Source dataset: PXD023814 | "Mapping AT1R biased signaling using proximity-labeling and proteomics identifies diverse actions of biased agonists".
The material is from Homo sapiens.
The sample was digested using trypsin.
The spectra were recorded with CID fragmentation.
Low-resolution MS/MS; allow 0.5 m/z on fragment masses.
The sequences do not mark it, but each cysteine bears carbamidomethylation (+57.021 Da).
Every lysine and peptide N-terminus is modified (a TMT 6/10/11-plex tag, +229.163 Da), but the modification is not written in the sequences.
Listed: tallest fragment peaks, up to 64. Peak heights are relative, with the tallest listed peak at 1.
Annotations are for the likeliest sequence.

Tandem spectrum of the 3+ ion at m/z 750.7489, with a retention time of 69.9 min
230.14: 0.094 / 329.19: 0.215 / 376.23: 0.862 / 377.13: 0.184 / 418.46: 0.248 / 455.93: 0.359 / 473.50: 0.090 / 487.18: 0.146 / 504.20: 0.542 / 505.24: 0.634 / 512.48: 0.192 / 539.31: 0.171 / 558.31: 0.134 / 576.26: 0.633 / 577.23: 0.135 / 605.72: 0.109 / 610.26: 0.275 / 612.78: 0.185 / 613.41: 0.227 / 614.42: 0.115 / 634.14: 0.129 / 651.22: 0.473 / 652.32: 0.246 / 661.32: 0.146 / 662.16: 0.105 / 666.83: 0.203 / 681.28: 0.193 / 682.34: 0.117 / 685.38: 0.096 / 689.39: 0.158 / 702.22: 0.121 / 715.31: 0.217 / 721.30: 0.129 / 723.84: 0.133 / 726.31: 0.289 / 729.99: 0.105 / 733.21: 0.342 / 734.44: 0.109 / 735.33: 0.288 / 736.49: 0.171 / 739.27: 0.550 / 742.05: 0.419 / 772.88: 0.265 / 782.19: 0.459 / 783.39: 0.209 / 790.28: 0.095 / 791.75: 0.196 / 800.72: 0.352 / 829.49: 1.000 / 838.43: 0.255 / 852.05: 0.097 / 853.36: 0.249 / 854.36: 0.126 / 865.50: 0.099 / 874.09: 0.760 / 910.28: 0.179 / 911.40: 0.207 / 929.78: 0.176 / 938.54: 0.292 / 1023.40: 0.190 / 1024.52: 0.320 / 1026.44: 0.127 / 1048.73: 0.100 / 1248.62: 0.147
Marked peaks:
329.19	b1
376.23	y1
377.13	y1 isotope
455.93	b8^2+
487.18	y2-17
504.20	y2
512.48	b9^2+
539.31	b3
610.26	b4
612.78	b11^2+
651.22	y3
652.32	y3 isotope
661.32	b12-18^2+
681.28	b5
735.33	b13^2+ or y11^2+
782.19	y4
800.72	b14^2+
853.36	b7
854.36	b7 isotope
874.09	b15^2+
911.40	y5
1023.40	b9
1026.44	y6
Sequence: VPLAATAGLNSDEMFQK, probability 0.99
Mods: only the fixed ones; Molecular formula: C94[13C]8H166N22[15N]2O30S; Calculated mass: 2249.2131 Da; Mass error: +5.2 ppm; Cleavages seen: 13 of 16; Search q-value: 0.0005; Organism: Homo sapiens